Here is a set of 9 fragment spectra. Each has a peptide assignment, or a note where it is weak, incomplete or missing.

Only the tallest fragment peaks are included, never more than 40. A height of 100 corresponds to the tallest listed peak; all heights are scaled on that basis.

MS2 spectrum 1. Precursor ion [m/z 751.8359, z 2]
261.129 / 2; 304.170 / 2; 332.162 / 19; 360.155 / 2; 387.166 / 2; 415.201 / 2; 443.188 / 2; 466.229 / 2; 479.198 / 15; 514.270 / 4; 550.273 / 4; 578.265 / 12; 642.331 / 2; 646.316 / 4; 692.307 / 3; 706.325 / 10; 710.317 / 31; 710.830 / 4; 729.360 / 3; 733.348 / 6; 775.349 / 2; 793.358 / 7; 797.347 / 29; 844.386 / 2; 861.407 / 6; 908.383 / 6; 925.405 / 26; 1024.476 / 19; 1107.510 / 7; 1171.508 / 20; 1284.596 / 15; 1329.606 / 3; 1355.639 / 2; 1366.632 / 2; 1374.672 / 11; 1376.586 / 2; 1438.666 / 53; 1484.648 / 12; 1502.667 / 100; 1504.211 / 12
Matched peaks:
mz,ion
466.229,y4
710.317,y6 +PM(ox)
797.347,y7 +S
925.405,y8 +Q
1024.476,y9 +V
479.198,b4
578.265,b5 +V
706.325,b6 +Q
793.358,b7 +S
646.316,y6-CH4SO
692.307,y6-H2O
733.348,y7-CH4SO
861.407,y8-CH4SO
908.383,y8-NH3
775.349,b7-H2O
550.273,a5
1502.667,prec
Ranked matches:
1) MAIM(diox)VQSPM(ox)FDGK 0.20
2) M(diox)AIMVQSPM(ox)FDGK 0.15
3) anything else 0.65
Neutral mass: 1501.657 Da

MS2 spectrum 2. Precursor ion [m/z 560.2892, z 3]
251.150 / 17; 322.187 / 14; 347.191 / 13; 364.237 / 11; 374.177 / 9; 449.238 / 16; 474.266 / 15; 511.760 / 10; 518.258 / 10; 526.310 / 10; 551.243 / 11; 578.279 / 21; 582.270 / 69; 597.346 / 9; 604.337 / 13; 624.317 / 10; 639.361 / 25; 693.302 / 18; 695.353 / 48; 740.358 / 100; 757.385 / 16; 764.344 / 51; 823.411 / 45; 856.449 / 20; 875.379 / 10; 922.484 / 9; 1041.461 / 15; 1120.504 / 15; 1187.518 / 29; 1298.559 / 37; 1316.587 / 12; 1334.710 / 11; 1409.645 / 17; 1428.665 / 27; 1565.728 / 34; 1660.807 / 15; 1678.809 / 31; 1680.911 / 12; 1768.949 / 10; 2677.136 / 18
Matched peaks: none
Ranked matches: no reliable match
Neutral mass: 1677.846 Da

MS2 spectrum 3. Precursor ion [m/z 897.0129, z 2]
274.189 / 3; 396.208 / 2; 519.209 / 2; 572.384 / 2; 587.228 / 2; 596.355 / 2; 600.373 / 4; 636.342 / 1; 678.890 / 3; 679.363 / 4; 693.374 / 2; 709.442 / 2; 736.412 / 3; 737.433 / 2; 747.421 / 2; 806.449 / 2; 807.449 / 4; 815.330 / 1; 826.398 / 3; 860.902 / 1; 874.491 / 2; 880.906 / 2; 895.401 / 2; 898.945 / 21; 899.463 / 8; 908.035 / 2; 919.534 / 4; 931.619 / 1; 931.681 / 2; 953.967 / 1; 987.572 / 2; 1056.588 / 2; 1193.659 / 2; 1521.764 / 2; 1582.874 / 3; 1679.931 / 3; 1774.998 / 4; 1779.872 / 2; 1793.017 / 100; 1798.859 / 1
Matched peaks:
mz,ion
274.189,y2 +VR
693.374,y6
806.449,y7 +L
919.534,y8 +L
1056.588,y9 +H
1193.659,y10 +H
1582.874,y13 +LIY
1679.931,y14 +P
600.373,b5
737.433,b6 +H
874.491,b7 +H
987.572,b8 +L
678.890,b12++
709.442,a6
1793.017,prec
Ranked matches:
1) LPLIYHHLLQAGYVR 0.99
Neutral mass: 1792.011 Da

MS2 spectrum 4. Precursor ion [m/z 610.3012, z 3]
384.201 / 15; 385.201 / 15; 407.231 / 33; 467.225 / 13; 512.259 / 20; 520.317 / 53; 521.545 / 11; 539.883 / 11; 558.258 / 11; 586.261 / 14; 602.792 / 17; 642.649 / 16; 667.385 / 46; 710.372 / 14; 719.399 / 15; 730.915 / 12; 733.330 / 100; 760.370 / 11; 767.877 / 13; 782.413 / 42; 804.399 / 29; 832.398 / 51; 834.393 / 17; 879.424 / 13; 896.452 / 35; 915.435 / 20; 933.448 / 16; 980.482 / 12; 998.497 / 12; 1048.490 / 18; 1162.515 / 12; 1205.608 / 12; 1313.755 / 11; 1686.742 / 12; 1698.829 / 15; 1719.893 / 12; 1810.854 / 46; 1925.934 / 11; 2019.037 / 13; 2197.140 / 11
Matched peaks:
mz,ion
407.231,y3 +M(ox)LK
520.317,y4 +I
667.385,y5 +F
782.413,y6 +D
896.452,y7 +N
384.201,b3 +FVH
733.330,b6 +YGE
832.398,b7 +V
933.448,b8 +T
467.225,b8++
1162.515,b10 +ND
879.424,y7-NH3
980.482,y8-NH3
915.435,b8-H2O
804.399,a7
Ranked matches:
1) FVHYGEVTNDFIM(ox)LK 0.99
Neutral mass: 1827.882 Da

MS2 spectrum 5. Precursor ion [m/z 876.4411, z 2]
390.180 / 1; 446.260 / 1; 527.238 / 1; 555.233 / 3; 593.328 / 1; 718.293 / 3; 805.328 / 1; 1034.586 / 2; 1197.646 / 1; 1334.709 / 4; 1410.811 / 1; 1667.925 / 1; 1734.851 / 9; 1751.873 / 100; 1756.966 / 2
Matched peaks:
mz,ion
446.260,y4
593.328,y5 +F
1034.586,y9
1197.646,y10 +Y
1334.709,y11 +H
555.233,b5
718.293,b6 +Y
805.328,b7 +S
527.238,a5
1751.873,prec
Ranked matches:
1) C(cam)SGLHYSLQLFEGLK 0.90
Neutral mass: 1750.868 Da

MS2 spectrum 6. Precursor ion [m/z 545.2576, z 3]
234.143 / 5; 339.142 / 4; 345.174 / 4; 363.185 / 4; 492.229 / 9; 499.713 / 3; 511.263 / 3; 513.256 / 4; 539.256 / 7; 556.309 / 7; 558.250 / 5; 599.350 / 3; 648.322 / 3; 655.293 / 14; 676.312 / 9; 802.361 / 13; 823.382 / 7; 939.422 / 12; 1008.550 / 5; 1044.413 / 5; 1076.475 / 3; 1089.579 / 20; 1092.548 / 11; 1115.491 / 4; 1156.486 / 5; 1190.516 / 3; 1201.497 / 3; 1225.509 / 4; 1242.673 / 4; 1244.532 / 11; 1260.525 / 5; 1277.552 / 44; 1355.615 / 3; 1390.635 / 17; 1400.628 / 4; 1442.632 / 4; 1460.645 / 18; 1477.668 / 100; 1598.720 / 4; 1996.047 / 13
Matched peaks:
mz,ion
234.143,y2 +SK
363.185,y3 +E
492.229,y4 +E
655.293,y5 +Y
802.361,y6 +F
939.422,y7 +H
1076.475,y8 +H
1190.516,y9 +N
1277.552,y10 +S
1390.635,y11 +L
1477.668,y12 +S
1400.628,b12
345.174,y3-H2O
1260.525,y10-NH3
1460.645,y12-NH3
539.256,prec-H2O+++
339.142,int SNH
Ranked matches:
1) GVSLSNHHFYEESK 0.99
Neutral mass: 1632.751 Da

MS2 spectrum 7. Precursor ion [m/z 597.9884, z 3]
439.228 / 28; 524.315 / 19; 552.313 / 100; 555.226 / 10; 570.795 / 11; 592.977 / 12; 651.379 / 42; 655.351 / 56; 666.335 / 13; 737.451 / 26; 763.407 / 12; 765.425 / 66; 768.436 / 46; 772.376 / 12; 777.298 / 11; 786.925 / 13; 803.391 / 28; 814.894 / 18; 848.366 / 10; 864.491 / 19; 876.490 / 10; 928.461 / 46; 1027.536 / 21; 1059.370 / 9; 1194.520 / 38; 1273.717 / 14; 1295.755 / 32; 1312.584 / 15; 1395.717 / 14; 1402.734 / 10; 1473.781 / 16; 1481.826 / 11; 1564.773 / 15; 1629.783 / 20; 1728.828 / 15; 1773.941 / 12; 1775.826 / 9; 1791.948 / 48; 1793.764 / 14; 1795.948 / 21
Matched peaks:
mz,ion
655.351,y6
768.436,y7 +L
928.461,y8 +C(cam)
1027.536,y9 +V
439.228,b4
552.313,b5 +L
651.379,b6 +V
765.425,b7 +N
864.491,b8 +V
524.315,a5
1791.948,prec
Ranked matches:
1) QLT(-h2o)NLVNVC(cam)LGSHINK 0.25
2) anything else 0.75
Neutral mass: 1790.943 Da

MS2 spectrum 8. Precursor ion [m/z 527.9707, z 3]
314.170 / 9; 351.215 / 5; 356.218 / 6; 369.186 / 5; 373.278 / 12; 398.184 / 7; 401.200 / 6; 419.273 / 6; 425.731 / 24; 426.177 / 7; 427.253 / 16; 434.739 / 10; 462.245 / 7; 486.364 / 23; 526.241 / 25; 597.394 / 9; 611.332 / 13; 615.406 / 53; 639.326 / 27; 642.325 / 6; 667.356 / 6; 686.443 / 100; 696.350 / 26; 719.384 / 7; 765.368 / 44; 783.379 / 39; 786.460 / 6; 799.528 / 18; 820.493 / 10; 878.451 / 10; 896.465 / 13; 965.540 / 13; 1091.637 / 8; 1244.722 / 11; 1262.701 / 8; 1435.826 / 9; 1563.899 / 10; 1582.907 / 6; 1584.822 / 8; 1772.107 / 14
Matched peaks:
mz,ion
373.278,y3 +LLK
486.364,y4 +I
615.406,y5 +E
686.443,y6 +A
799.528,y7 +L
526.241,b5
639.326,b6 +I
696.350,b7 +G
783.379,b8 +S
896.465,b9 +L
597.394,y5-H2O
462.245,b5-CH4SO
719.384,b8-CH4SO
765.368,b8-H2O
878.451,b9-H2O
611.332,a6
314.170,int LAE
356.218,int EIL
398.184,int LHM(ox)
401.200,int SLAE
427.253,int LAEI
Ranked matches:
1) GALHM(ox)IGSLAEILLK 0.99
Neutral mass: 1580.890 Da

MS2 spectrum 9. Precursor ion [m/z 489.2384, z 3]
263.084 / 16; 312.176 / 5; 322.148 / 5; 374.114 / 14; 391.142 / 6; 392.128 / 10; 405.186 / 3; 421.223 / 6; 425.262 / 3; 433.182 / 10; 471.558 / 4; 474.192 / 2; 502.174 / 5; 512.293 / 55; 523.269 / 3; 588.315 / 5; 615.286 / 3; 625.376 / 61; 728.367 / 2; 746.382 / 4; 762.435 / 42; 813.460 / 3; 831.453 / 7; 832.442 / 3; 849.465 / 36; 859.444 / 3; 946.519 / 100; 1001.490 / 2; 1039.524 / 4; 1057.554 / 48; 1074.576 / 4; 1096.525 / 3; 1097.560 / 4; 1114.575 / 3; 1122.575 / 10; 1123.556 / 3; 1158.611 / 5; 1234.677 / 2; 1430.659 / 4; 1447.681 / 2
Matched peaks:
mz,ion
312.176,y2 +HR
425.262,y3 +I
512.293,y4 +S
625.376,y5 +L
762.435,y6 +H
849.465,y7 +S
946.519,y8 +P
1074.576,y9 +Q
588.315,y10++ +T
392.128,b3 +C(pyrocam)FT
831.453,y7-H2O
832.442,y7-NH3
1057.554,y9-NH3
374.114,b3-H2O
502.174,b4-H2O
263.084,a2
322.148,int PSH
Ranked matches:
1) C(pyrocam)FTQPSHLSIHR 0.75
2) anything else 0.25
Neutral mass: 1464.693 Da

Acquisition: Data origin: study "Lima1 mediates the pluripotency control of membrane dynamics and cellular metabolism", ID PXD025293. The sample was obtained from Mus musculus. For digestion, trypsin was used. The instrument was timsTOF Pro. Peaks come from MaxQuant's processed lists, in which most multiply charged fragments are given as 1+.